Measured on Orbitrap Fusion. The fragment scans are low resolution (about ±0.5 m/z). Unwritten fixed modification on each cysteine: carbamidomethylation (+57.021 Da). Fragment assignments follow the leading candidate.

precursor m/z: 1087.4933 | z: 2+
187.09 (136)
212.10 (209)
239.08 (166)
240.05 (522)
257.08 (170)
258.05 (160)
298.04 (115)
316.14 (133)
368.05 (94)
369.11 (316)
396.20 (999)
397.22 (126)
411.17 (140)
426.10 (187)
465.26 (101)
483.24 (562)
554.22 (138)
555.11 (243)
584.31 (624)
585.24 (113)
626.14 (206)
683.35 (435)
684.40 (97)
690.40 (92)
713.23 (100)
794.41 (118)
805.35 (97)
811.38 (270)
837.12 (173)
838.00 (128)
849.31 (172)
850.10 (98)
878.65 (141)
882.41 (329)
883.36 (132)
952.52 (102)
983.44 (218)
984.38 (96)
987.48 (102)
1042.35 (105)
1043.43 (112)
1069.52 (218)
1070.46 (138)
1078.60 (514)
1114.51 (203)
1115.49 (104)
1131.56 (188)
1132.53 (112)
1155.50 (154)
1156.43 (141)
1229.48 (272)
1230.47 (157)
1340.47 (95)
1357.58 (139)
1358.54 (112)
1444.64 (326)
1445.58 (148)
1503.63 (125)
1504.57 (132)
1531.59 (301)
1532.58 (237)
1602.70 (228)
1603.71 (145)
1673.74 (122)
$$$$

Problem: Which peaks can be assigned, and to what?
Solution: 212.10 y2; 239.08 b2-H2O; 240.05 b2-NH3; 257.08 b2; 368.05 b3-H2O; 369.11 b3-NH3; 396.20 y4; 397.22 y4 13C; 426.10 b4-NH3; 465.26 y5-H2O; 483.24 y5; 554.22 b5-H2O; 555.11 b5-NH3; 584.31 y6; 585.24 y6 13C; 626.14 b6-NH3; 683.35 y7; 684.40 y7 13C; 713.23 b7-NH3; 794.41 y8-NH3; 811.38 y8; 882.41 y9; 883.36 y9 13C; 983.44 y10; 984.38 y10 13C; 1042.35 b10-H2O; 1043.43 b10-NH3; 1078.60 precursor-H2O²⁺; 1114.51 y11; 1115.49 y11 13C; 1229.48 y12; 1230.47 y12 13C; 1357.58 y13; 1358.54 y13 13C; 1444.64 y14; 1445.58 y14 13C; 1531.59 y15; 1532.58 y15 13C; 1602.70 y16; 1603.71 y16 13C; 1673.74 b16-H2O

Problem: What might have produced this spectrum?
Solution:
1. QQEGEASSQDMTAQVTSPSGK[Label:13C(6)15N(2)] | 99%